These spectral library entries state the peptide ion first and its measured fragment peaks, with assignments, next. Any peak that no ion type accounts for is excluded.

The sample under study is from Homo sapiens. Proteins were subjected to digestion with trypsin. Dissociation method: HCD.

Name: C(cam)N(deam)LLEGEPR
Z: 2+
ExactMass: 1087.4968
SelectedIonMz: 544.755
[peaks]
84.045(2) = Imm-E-H2O
86.097(33) = Imm-L/I
102.055(3) = Imm-E
112.087(3) = Imm-R-NH3
158.092(4) = y1-NH3
175.119(14) = y1
199.181(6) = internal-LL-CO
215.138(3) = internal-LE-CO
227.174(4) = internal-LL
243.134(3) = internal-LE
248.070(7) = a2
255.145(23) = y2-NH3
258.054(14) = b2-H2O
259.038(17) = b2-NH3
272.172(72) = y2
276.065(100) = b2
361.153(5) = a3
371.139(8) = b3-H2O
372.122(5) = b3-NH3
389.149(29) = b3
458.236(43) = y4
569.267(9) = y5-H2O
587.278(85) = y5
700.362(69) = y6
813.446(28) = y7
$$$$
Probability correct: 99%